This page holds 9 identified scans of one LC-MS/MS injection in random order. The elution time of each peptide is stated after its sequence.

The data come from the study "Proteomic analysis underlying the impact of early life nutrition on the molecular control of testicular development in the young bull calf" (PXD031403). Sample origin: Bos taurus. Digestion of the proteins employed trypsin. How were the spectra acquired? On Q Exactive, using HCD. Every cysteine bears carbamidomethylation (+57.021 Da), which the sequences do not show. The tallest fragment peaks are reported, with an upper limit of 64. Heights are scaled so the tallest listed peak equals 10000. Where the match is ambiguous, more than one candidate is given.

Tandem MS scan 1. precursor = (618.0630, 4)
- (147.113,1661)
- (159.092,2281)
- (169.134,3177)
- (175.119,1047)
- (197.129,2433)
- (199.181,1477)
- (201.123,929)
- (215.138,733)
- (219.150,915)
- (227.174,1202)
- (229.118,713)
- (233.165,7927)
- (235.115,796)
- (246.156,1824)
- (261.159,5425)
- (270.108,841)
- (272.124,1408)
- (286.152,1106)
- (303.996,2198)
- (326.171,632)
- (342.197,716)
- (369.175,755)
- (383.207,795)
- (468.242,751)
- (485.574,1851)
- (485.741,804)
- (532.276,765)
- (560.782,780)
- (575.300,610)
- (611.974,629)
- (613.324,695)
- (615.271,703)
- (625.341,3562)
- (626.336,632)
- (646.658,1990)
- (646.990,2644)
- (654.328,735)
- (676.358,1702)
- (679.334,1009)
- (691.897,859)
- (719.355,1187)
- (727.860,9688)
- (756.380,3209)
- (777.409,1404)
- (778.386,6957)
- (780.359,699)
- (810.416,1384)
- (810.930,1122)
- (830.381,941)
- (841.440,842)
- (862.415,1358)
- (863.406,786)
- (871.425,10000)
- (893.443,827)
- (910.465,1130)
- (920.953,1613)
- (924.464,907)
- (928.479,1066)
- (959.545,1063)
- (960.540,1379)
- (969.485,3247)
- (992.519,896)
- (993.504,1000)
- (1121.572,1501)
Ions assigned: 175.12 y1+; 246.16 y2+; 625.34 y5+; 679.33 y11++; 727.86 y12++; 485.57 y12+++; 778.39 y13++; 871.43 y14++; 920.95 y15++; 969.49 y16++; 646.66 y16+++; 261.16 b2+; 532.28 b5+; 862.42 y14-H2O++; 233.17 a2+; 169.13 int. PV-CO; 197.13 int. PV; 270.11 int. GDP; 272.12 int. VGD; 369.18 int. VGDP; 383.21 int. PVW; 159.09 imm. W; 646.99 y16+++ iso1
Sequences that fit: {"LFVGDPVWTPYNRPSDHLEAR": "99%"}
Retention time: 77.7 min

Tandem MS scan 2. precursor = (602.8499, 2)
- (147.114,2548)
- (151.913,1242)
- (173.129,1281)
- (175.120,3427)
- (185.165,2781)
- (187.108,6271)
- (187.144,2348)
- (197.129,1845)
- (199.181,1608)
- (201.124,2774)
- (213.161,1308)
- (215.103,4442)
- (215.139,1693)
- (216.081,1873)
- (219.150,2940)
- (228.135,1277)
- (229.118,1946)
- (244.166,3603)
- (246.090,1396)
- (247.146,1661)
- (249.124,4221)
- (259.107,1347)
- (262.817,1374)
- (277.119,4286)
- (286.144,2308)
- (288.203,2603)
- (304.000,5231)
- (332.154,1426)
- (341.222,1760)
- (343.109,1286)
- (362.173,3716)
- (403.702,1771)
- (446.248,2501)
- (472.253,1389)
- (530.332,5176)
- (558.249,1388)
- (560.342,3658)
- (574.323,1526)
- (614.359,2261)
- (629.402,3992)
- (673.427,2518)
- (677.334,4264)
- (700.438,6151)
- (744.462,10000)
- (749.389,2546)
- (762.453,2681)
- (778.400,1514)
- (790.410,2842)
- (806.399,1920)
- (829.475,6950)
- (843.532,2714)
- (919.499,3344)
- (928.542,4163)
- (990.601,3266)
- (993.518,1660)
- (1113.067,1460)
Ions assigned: 147.11 y1+; 560.34 y5+; 673.43 y6+; 744.46 y7+; 843.53 y8+; 990.60 y9+; 215.10 b2+; 362.17 b3+; 187.11 a2+; 341.22 int. IVQ
Sequences that fit: {"DVFVAIVQSVK": "99%"}
Retention time: 92.8 min

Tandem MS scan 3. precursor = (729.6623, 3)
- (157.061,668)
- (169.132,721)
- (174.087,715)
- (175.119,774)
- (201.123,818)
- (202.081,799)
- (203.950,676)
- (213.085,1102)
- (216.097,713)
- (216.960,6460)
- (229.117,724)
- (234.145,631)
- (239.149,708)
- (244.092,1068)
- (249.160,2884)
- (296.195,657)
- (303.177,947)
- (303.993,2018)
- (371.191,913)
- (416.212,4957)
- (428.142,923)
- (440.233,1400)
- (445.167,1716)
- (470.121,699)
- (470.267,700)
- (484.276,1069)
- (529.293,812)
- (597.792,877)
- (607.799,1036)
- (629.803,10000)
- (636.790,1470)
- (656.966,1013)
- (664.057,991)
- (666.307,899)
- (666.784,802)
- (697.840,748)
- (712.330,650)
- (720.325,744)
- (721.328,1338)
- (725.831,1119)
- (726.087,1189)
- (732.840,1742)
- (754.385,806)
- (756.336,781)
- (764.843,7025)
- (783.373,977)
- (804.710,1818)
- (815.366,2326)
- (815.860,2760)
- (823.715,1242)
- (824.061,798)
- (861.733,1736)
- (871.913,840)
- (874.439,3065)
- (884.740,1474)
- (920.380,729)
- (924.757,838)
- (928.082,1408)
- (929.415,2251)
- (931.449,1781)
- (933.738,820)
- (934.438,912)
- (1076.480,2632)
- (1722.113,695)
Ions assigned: 175.12 y1+; 303.18 y2+; 440.23 y3+; 754.39 y6+; 666.78 y11++; 764.84 y13++; 815.37 y14++; 871.91 y15++; 929.42 y16++; 202.08 b2+; 445.17 b4+; 732.84 y13-CH4SO++; 756.34 y13-NH3++; 428.14 b4-NH3+; 174.09 a2+
Sequences that fit: {"NSQDITPVDNSM[+15.9949]DSNIHQR": "99%"}
Retention time: 28.9 min

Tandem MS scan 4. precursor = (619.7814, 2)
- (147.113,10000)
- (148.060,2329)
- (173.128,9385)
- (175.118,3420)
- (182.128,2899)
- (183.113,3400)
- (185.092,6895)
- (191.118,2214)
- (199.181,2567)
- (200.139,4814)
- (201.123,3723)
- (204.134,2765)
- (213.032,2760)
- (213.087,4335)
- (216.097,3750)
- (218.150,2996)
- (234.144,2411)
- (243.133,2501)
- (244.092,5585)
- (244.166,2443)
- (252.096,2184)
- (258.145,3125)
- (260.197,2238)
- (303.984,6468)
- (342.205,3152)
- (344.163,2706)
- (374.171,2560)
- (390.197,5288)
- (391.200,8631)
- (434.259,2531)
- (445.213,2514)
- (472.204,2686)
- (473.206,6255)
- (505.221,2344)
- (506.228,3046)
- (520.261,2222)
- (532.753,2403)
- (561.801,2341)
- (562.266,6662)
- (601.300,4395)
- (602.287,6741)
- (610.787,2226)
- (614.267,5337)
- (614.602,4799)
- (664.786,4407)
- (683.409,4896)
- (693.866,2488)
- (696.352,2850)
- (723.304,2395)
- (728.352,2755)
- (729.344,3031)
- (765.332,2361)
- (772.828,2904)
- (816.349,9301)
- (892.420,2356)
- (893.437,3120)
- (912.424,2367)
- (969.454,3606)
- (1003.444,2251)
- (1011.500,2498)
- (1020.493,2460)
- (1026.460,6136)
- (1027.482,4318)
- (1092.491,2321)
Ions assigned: 147.11 y1+; 234.14 y2+; 434.26 y4+; 696.35 y6+; 912.42 y8+; 969.45 y9+; 1026.46 y10+; 562.27 y11++; 213.09 b2+; 505.22 y10-NH3++; 252.10 b3-H2O+; 185.09 a2+
Sequences that fit: {"DPGGSEFDSISK": "99%"}
Retention time: 40.6 min

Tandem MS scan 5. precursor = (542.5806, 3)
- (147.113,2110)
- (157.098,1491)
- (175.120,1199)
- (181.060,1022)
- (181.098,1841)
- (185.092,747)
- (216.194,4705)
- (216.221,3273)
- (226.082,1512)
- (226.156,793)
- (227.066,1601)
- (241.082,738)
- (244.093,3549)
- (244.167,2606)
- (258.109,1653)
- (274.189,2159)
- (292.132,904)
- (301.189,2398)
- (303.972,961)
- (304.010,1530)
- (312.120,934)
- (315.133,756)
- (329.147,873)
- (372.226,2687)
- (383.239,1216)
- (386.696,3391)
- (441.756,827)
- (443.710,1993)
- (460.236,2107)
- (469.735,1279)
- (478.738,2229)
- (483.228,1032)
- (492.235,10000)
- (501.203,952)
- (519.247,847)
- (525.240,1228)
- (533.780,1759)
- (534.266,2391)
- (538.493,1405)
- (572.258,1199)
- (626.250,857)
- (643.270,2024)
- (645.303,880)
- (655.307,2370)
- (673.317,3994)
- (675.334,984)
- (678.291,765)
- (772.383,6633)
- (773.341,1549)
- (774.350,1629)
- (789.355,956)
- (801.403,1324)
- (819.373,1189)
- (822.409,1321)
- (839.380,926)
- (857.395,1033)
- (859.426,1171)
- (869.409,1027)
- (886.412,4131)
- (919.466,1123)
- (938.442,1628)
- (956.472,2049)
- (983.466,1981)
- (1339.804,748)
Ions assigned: 147.11 y1+; 383.24 y3+; 645.30 y5+; 789.36 y7+; 886.41 y8+; 443.71 y8++; 983.47 y9+; 492.24 y9++; 244.09 b2+; 501.20 b4+; 643.27 b6+; 822.41 y8-CH4SO+; 919.47 y9-CH4SO+; 460.24 y9-CH4SO++; 483.23 y9-H2O++; 519.25 y10-NH3++; 226.08 b2-H2O+; 227.07 b2-NH3+; 626.25 b6-NH3+; 819.37 b8-H2O+; 329.15 int. QEA
Sequences that fit: {"DQQEAAPPGSM[+15.9949]DHVK": "99%"}
Retention time: 18.8 min

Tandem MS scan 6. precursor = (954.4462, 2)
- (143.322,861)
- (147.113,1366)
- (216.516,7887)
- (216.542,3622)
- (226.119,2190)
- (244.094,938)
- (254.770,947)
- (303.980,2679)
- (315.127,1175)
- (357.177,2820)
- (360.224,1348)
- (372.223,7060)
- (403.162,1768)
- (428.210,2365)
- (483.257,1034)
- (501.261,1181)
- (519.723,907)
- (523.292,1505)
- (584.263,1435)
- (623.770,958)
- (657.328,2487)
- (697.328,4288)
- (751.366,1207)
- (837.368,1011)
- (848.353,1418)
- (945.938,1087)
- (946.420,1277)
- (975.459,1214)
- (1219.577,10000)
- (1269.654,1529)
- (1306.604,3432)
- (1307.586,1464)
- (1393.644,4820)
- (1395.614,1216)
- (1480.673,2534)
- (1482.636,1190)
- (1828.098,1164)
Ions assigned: 147.11 y1+; 372.22 y3+; 501.26 y4+; 975.46 y8+; 1219.58 y10+; 1306.60 y11+; 1393.64 y12+; 697.33 y12++; 1480.67 y13+; 357.18 b3+; 428.21 b4+; 483.26 y4-H2O+; 584.26 b6-H2O+; 945.94 parent-NH3++; 226.12 int. PQ; 244.09 int. DQ; 315.13 int. DQA
Sequences that fit: {"LDQASSSPFSCNLEPQK": "99%"}
Retention time: 54.8 min

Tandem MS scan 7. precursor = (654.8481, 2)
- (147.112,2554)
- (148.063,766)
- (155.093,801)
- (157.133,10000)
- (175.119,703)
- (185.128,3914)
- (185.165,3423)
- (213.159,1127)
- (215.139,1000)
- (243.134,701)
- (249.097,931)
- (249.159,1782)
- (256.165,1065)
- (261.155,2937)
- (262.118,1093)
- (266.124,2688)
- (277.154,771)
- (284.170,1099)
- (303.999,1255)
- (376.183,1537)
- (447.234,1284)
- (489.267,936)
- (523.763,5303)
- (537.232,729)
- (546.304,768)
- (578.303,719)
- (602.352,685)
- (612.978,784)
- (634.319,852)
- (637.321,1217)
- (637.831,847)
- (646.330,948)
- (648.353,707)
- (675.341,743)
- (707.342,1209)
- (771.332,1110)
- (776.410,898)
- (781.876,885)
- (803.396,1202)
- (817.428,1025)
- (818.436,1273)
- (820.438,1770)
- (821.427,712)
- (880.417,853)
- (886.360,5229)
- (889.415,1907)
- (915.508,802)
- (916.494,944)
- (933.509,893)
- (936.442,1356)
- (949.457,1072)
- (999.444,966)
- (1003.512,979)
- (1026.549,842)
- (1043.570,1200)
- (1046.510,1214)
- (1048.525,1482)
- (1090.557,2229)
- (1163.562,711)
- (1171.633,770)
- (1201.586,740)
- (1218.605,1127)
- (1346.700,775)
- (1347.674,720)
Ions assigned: 147.11 y1+; 261.16 y2+; 376.18 y3+; 489.27 y4+; 602.35 y5+; 915.51 y8+; 1043.57 y9+; 1171.63 y10+; 266.12 b2+; 578.30 b5+; 707.34 b6+; 820.44 b7+; 933.51 b8+; 1048.53 b9+; 1026.55 y9-NH3+; 249.10 b2-NH3+; 803.40 b7-NH3+; 916.49 b8-NH3+; 646.33 parent-NH3++
Sequences that fit: {"HQQALEILDNK": "99%"}
Likely interfering peptide: AIGSASEGAQSSLQEVYHK [z=3] - 185.13 b2+; 284.17 y2+; 447.23 y3+; 546.30 y4+; 675.34 y5+; 1003.51 y8+; 1090.56 y9+; 1218.61 y10+
Retention time: 46.4 min

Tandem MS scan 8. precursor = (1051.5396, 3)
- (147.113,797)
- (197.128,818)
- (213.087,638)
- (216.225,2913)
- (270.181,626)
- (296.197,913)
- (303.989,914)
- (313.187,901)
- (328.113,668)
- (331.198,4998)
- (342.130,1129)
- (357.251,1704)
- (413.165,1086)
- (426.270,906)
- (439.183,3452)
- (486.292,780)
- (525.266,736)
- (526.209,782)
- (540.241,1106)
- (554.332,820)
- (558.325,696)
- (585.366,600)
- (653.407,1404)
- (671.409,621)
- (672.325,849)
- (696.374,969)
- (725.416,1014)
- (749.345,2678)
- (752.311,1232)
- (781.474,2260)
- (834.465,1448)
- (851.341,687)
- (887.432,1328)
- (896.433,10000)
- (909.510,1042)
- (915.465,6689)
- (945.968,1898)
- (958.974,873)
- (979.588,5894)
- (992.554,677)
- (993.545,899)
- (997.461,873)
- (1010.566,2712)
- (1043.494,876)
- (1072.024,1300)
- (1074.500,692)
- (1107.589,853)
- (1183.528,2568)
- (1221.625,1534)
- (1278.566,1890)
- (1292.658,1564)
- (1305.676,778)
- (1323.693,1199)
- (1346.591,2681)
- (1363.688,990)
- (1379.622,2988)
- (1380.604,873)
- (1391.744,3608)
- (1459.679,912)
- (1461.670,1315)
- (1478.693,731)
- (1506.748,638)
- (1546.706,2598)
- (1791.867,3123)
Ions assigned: 147.11 y1+; 357.25 y3+; 486.29 y4+; 585.37 y5+; 781.47 y7+; 979.59 y9+; 1391.74 y13+; 696.37 y13++; 1506.75 y14+; 915.47 y17++; 958.97 y18++; 1072.02 y20++; 313.19 b4+; 426.27 b5+; 554.33 b6+; 653.41 b7+; 909.51 b9+; 1010.57 b10+; 1323.69 b13+; 992.55 b10-H2O+; 993.55 b10-NH3+; 1305.68 b13-H2O+; 296.20 int. PVV; 328.11 int. DPD; 342.13 int. PED; 413.17 int. PDEA; 439.18 int. PPED
Sequences that fit: {"AGALLQVQQTPESPPEDPDEAPTPVVEPLK": "99%"}
Likely interfering peptide: GDGTGGISIYGETFPDENFK [z=2] - 749.35 y6+; 997.46 y8+; 1183.53 y10+; 1346.59 y11+; 1459.68 y12+; 1546.71 y13+
Retention time: 82.2 min

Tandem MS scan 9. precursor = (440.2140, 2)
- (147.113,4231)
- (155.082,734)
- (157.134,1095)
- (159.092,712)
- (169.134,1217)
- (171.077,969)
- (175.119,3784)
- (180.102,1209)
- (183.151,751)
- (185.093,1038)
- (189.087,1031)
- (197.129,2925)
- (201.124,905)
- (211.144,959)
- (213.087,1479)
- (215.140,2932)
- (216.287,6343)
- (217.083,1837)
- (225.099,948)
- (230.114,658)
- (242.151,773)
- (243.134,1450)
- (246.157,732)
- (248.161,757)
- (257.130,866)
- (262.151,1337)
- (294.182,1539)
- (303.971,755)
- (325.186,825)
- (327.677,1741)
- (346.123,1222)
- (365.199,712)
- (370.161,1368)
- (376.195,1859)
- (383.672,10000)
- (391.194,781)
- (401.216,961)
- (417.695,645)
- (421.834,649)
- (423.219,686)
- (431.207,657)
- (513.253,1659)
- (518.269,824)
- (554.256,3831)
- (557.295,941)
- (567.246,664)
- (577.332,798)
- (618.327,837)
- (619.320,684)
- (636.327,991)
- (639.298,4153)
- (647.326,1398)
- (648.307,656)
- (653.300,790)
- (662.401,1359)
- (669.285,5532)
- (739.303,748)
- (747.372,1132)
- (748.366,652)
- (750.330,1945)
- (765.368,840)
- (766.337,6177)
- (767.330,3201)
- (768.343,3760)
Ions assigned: 175.12 y1+; 262.15 y2+; 391.19 y3+; 554.26 y4+; 669.29 y5+; 766.34 y6+; 383.67 y6++; 211.14 b2+; 183.15 a2+; 431.21 parent-H2O++
Sequences that fit: {"IPDYESR": "99%"}
Retention time: 26.1 min